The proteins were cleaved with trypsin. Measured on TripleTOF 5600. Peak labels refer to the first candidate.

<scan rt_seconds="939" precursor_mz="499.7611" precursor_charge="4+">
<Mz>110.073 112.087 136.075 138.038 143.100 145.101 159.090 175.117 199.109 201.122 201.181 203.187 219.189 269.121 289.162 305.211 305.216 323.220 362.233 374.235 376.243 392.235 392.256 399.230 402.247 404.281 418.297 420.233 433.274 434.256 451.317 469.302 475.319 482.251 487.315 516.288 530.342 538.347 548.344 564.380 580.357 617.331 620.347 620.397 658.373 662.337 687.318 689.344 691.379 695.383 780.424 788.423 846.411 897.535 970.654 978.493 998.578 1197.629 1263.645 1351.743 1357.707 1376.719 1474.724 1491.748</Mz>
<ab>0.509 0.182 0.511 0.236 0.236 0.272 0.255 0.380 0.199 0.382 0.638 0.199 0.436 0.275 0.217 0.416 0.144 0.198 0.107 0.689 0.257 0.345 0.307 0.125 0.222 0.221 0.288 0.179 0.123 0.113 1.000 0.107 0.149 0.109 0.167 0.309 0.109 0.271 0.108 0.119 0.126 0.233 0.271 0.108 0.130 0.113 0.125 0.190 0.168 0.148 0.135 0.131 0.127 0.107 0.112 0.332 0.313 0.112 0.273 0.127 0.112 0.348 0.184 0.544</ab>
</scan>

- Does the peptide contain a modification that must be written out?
  Yes, it bears an iTRAQ 8-plex tag on the N-terminus.

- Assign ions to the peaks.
  175.117 -> y1; 289.162 -> y2; 402.247 -> y3; 516.288 -> y4; 617.331 -> y5; 978.493 -> y8; 1263.645 -> y10; 1376.719 -> y11; 1491.748 -> y12; 392.235 -> b1; 620.347 -> b3; 1474.724 -> y12-17; 487.315 -> b2-18; 399.230 -> IER internal; 112.087 -> Imm-R-17; 136.075 -> Imm-Y; 305.211 -> whole tag

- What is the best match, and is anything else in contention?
  [iTRAQ8plex]-SLDIERPTYTNLNR
Match confidence: secure